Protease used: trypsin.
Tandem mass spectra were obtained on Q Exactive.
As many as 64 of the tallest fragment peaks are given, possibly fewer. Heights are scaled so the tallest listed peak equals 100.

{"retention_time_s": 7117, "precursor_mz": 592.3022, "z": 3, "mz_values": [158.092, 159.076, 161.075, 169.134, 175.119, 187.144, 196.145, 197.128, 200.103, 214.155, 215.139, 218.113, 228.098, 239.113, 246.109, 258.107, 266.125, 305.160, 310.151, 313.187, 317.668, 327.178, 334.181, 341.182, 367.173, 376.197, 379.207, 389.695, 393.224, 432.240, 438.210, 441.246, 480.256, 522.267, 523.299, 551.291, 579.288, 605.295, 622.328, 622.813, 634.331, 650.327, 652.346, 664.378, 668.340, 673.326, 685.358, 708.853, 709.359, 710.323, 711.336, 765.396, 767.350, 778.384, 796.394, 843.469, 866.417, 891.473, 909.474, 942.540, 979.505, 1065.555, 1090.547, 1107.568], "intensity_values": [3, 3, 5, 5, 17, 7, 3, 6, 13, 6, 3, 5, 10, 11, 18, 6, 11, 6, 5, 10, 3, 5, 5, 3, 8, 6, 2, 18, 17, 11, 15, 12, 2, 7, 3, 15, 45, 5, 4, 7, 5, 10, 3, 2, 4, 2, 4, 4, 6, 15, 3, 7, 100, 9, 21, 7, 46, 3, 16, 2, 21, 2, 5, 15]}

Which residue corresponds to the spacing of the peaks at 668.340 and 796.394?
Spacing 128.054 -> glutamine (Q), residue mass 128.059.

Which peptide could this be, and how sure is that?
SGTLATHQIVGMGEAFR, confident, 99%

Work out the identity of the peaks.
175.12 -> y1, 393.22 -> y3, 522.27 -> y4, 579.29 -> y5, 710.32 -> y6, 767.35 -> y7, 866.42 -> y8, 979.51 -> y9, 1107.57 -> y10, 622.81 -> y11^2, 708.85 -> y13^2, 765.40 -> y14^2, 246.11 -> b3, 668.34 -> b7, 796.39 -> b8, 909.47 -> b9, 1065.56 -> b11, 158.09 -> y1-NH3, 305.16 -> y2-NH3, 376.20 -> y3-NH3, 1090.55 -> y10-NH3, 228.10 -> b3-H2O, 341.18 -> b4-H2O, 650.33 -> b7-H2O, 778.38 -> b8-H2O, 389.70 -> b8-H2O^2, 891.47 -> b9-H2O, 218.11 -> a3, 159.08 -> int. GT, 187.14 -> int. TL-CO, 197.13 -> int. TL-H2O, 215.14 -> int. TL, 239.11 -> int. TH, 258.11 -> int. GEA, 266.13 -> int. HQ, 310.15 -> int. ATH, 367.17 -> int. THQ, 379.21 -> int. HQI, 438.21 -> int. ATHQ, 480.26 -> int. THQI, 709.36 -> y13^2 iso1